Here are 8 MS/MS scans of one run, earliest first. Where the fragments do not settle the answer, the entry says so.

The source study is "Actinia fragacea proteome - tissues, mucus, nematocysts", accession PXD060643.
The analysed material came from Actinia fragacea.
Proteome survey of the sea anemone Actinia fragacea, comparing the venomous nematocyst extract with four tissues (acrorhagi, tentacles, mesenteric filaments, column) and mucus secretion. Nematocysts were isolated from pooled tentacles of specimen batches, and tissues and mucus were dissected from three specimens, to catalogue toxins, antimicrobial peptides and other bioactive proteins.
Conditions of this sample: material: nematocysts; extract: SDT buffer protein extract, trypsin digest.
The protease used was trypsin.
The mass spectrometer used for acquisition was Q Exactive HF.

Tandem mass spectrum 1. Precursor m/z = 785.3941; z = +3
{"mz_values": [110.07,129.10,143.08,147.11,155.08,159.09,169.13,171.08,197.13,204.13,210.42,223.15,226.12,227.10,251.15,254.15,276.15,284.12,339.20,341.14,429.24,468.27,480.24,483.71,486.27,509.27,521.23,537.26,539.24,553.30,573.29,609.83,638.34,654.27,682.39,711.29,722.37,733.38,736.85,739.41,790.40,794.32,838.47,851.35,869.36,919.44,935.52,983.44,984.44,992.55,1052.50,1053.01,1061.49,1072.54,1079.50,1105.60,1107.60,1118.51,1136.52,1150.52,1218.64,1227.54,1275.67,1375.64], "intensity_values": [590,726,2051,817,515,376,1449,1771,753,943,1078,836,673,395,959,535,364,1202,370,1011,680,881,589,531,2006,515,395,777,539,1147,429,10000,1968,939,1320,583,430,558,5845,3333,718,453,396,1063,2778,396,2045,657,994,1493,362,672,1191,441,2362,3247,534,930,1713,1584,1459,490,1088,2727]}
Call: GP(ox)P(ox)GPTGDTGPIGP(ox)P(ox)GPVGPVGPQGK, probability 0.70
Annotated peaks: 129.10 y1-H2O; 143.08 a2; 147.11 y1; 155.08 internal GP; 169.13 internal PV-CO; 171.08 b2; 197.13 internal PV; 204.13 y2; 226.12 internal PQ; 227.10 internal P(ox)P(ox); 254.15 internal GPV; 284.12 b3; 341.14 b4; 429.24 y4; 468.27 y10^2; 480.24 internal P(ox)P(ox)GPV; 486.27 y5; 521.23 b6-H2O; 537.26 internal P(ox)P(ox)GPVG; 539.24 b6; 553.30 y12^2; 609.83 y13^2; 638.34 y14^2; 682.39 y7; 711.29 b8; 722.37 y8-NH3; 739.41 y8; 794.32 b9-H2O; 838.47 y9; 851.35 b10-H2O; 869.36 b10; 935.52 y10; 992.55 y11; 1061.49 b12-H2O; 1079.50 b12; 1105.60 y12; 1118.51 b13-H2O; 1136.52 b13; 1218.64 y13; 1275.67 y14

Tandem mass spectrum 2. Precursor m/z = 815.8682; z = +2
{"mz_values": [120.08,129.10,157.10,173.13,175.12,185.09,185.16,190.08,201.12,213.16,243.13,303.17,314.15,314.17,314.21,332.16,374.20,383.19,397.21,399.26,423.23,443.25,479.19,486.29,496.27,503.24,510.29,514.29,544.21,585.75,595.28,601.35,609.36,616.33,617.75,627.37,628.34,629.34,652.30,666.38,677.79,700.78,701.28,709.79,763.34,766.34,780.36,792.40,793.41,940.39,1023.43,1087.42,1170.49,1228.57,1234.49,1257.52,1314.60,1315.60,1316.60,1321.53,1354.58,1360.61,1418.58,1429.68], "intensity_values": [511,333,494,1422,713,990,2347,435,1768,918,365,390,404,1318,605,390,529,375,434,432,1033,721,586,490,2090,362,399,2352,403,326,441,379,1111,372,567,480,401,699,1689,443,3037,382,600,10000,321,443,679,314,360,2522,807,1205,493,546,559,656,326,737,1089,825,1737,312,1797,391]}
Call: VIPSFM(ox)C(cam)QGGDFTR, probability 0.75
Annotated peaks: 120.08 immonium F; 157.10 internal PS-CO; 175.12 y1; 185.09 internal PS; 185.16 a2; 213.16 b2; 314.15 internal PSF-H2O; 332.16 internal PSF; 423.23 y3; 479.19 internal PSFM(ox); 544.21 y9^2; 585.75 y10-CH4SO^2; 595.28 y5; 617.75 y10^2; 652.30 y6; 677.79 y12-CH4SO^2; 700.78 y12-H2O^2; 701.28 y12-NH3^2; 709.79 y12^2; 763.34 y7-NH3; 766.34 y13^2; 780.36 y7; 940.39 y8; 1023.43 y9-CH4SO; 1087.42 y9; 1170.49 y10-CH4SO; 1234.49 y10; 1257.52 y11-CH4SO; 1321.53 y11; 1354.58 y12-CH4SO; 1418.58 y12

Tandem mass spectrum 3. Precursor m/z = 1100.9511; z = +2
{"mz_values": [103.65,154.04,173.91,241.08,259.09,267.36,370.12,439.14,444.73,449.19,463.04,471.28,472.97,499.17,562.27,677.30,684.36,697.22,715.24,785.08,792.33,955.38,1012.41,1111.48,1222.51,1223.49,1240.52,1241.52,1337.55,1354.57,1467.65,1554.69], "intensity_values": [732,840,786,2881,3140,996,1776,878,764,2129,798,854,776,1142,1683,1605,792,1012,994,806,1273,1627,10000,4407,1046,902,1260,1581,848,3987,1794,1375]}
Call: EEEEESLNEVGYDDIGGC(cam)R at M+1, probability 0.99
Annotated peaks: 241.08 b2-H2O; 259.09 b2; 370.12 b3-H2O; 449.19 y4; 499.17 b4-H2O; 562.27 y5; 677.30 y6; 715.24 b6-H2O; 792.33 y7; 955.38 y8; 1012.41 y9; 1111.48 y10; 1222.51 y11-H2O; 1223.49 y11-NH3; 1240.52 y11; 1241.52 y11 13C; 1337.55 y12-NH3; 1354.57 y12; 1467.65 y13; 1554.69 y14

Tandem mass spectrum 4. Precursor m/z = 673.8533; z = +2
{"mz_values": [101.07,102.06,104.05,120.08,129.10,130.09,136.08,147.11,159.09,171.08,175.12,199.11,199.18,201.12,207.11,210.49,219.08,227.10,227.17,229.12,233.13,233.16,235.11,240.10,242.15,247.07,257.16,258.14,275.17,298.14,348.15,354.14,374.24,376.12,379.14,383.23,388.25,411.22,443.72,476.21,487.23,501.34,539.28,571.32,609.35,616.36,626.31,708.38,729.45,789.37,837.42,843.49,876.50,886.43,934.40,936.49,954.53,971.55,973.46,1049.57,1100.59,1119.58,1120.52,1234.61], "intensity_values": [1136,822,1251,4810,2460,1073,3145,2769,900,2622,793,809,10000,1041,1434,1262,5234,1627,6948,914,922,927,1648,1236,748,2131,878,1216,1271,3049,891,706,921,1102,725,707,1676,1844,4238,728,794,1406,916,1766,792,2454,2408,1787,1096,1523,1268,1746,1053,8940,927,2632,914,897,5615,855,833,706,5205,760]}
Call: PEAIVEHPEAVR, probability 0.90
Annotated peaks: 102.06 immonium E; 175.12 y1; 199.11 a2; 227.10 b2; 257.16 y2-NH3; 298.14 b3; 383.23 a4; 411.22 b4; 571.32 y5; 708.38 y6; 837.42 y7; 936.49 y8; 1049.57 y9

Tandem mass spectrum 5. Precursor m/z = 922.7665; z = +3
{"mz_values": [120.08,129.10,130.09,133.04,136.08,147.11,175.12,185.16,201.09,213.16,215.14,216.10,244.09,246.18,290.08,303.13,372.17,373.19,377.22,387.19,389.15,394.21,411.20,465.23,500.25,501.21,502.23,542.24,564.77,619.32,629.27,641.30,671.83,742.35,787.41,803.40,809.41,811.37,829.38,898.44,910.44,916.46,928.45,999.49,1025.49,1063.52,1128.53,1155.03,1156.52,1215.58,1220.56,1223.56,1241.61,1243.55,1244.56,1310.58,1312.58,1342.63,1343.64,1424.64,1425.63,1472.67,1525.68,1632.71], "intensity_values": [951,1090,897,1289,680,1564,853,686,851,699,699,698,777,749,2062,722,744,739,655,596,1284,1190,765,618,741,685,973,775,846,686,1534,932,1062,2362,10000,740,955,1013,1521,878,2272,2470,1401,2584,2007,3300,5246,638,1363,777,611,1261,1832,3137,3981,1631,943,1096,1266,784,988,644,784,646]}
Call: no confident match

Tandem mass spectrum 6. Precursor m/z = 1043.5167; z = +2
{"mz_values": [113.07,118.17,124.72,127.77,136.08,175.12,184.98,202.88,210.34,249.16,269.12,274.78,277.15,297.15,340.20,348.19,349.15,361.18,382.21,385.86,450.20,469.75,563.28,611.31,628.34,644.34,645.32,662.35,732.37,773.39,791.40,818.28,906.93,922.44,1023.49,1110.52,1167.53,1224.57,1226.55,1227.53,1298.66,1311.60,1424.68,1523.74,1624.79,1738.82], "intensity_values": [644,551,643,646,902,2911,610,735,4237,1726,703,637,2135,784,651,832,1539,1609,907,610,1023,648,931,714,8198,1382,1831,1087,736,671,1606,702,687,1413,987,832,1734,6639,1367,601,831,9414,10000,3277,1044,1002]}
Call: LYANTVLSGGSTMYPGIADR, probability 0.99
Annotated peaks: 136.08 immonium Y; 175.12 y1; 249.16 a2; 277.15 b2; 348.19 b3; 349.15 internal YAN; 361.18 y3; 450.20 internal YANT; 563.28 b5; 611.31 y6-NH3; 628.34 y6; 644.34 b6-H2O; 645.32 b6-NH3; 662.35 b6; 773.39 y7-H2O; 791.40 y7; 922.44 y8; 1023.49 y9; 1110.52 y10; 1167.53 y11; 1224.57 y12; 1311.60 y13; 1424.68 y14; 1523.74 y15; 1624.79 y16; 1738.82 y17

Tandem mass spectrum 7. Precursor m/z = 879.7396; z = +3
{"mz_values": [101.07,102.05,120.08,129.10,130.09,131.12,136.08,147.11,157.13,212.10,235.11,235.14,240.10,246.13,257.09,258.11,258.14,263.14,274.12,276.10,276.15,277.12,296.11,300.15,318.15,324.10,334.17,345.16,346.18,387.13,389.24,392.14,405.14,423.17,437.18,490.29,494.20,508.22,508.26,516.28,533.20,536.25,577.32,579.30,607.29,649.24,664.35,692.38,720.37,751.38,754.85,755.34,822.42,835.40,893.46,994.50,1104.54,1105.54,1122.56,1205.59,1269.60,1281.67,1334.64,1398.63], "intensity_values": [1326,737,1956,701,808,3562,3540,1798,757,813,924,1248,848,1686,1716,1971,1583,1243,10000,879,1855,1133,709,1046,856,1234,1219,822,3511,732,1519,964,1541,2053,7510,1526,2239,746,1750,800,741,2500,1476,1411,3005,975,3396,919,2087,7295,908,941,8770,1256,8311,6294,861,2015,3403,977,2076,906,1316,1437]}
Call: none found

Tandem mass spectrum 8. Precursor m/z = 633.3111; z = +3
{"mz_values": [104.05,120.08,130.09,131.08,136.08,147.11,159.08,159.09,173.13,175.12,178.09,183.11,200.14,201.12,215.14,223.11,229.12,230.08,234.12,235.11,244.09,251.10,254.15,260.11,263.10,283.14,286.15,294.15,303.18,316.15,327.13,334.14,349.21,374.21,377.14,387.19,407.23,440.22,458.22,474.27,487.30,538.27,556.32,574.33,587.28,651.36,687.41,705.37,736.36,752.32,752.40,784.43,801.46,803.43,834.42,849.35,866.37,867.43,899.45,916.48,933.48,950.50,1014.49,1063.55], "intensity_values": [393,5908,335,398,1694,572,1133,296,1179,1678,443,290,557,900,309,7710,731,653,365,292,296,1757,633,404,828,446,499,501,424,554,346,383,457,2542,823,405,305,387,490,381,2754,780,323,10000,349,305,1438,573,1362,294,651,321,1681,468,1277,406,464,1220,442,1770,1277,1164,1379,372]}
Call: ASIDAFDNFDNISLAQR at M+1, probability 0.98
Annotated peaks: 120.08 immonium F; 131.08 a2; 159.08 b2; 173.13 internal SI-CO; 175.12 y1; 183.11 internal SI-H2O; 201.12 internal SI; 229.12 internal ID; 230.08 internal DN; 235.11 internal FD-CO; 254.15 b3-H2O; 263.10 internal FD; 286.15 y2-NH3; 303.18 y2; 316.15 internal SID; 334.14 internal DAF; 374.21 y3; 377.14 internal FDN; 387.19 b4; 440.22 b5-H2O; 458.22 b5; 487.30 y4; 556.32 y5-H2O; 574.33 y5; 587.28 b6-H2O; 687.41 y6; 784.43 y7-NH3; 801.46 y7; 899.45 y8-NH3; 916.48 y8; 1063.55 y9